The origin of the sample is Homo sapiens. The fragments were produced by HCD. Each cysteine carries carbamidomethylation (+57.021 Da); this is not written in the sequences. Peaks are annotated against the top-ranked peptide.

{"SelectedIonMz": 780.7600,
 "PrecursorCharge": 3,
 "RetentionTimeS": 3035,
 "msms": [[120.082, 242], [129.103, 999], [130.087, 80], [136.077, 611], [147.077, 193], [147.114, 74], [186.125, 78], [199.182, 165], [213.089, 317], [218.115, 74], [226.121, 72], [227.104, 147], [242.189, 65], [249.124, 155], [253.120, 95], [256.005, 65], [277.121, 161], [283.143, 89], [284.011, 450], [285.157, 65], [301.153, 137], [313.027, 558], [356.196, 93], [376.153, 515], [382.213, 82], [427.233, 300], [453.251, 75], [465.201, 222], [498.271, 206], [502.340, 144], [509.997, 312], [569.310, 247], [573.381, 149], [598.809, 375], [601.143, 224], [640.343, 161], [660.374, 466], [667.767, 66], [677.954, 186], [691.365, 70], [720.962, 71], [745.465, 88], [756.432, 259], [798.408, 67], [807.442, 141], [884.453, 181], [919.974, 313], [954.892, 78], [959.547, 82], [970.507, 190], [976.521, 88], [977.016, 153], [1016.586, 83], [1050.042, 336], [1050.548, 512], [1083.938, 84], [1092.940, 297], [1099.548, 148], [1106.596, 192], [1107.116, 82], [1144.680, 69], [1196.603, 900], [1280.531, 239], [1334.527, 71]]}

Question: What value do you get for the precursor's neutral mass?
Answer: A neutral mass of 2339.258 Da follows from (m/z − 1.00728) × 3.

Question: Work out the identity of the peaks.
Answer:
660.37 y6
807.44 y7
970.51 y8
1099.55 y9
1196.60 y10
598.81 y10(2+)
691.37 y12(2+)
798.41 y14(2+)
884.45 y16(2+)
919.97 y17(2+)
976.52 y18(2+)
1050.04 y19(2+)
1106.60 y20(2+)
242.19 b2
502.34 b4
573.38 b5
745.47 b7
1016.59 b10
1144.68 b11
186.13 b3-H2O(2+)
301.15 DGK internal
120.08 immonium F
136.08 immonium Y
977.02 y18(2+) isotope
1050.55 y19(2+) isotope

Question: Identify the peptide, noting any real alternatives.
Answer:
1) KLFIATAVDGKPEYFPTISSR [probable, 90%]

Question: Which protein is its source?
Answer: Plexin-A4 (PLXNA4, Q9HCM2), residues 182 to 202.

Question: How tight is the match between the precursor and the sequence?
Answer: The deviation from the calculated m/z of 780.7581 is +2.4 ppm.

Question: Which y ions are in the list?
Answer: y6, y7, y8, y9, y10, y12, y14, y16, y17, y18, y19 and y20.

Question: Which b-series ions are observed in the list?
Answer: b2, b4, b5, b7, b10 and b11.